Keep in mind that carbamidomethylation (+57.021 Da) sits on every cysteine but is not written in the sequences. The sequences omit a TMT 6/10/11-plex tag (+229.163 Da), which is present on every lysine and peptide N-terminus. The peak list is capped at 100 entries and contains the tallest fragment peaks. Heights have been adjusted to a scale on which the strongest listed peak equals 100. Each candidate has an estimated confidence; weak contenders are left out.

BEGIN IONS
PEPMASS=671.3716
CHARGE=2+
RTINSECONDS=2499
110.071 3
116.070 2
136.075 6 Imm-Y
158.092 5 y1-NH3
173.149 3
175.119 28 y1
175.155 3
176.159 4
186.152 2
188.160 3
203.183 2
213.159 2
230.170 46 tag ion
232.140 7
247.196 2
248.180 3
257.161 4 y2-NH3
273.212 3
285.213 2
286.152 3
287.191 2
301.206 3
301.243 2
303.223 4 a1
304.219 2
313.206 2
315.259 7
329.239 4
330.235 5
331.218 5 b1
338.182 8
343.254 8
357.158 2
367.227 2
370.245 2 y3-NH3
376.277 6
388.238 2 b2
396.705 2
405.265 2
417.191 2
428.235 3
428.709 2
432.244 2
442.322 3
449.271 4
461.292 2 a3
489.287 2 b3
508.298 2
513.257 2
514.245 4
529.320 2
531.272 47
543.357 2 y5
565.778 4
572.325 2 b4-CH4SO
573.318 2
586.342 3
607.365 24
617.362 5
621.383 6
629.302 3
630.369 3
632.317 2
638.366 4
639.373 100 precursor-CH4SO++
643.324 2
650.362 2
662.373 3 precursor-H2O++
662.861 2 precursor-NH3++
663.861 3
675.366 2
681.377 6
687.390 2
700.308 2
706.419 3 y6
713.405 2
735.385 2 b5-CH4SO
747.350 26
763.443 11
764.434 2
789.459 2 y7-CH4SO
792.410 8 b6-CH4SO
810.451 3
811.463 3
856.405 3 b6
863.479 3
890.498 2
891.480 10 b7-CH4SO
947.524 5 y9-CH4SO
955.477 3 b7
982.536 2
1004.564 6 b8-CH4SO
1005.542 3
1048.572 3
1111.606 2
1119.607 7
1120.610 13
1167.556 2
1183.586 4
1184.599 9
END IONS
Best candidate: TGTM[+15.9949]YGVIVR
Probability correct: 90%
Also possible: none
Modifications: oxidation on M4; Formula: C56[13C]4H101N14[15N]O17S; Theoretical neutral mass: 1340.7325 Da; Measured neutral mass: 1340.729 Da

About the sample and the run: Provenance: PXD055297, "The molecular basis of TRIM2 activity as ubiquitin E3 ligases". The study covers Homo sapiens and Mus musculus. The sample: method: TMT isobaric labelling, high pH reversed-phase fractionation, nanoLC-MS/MS DDA; fraction: fraction 10. Proteins were proteolysed with trypsin. Precursors were fragmented using HCD.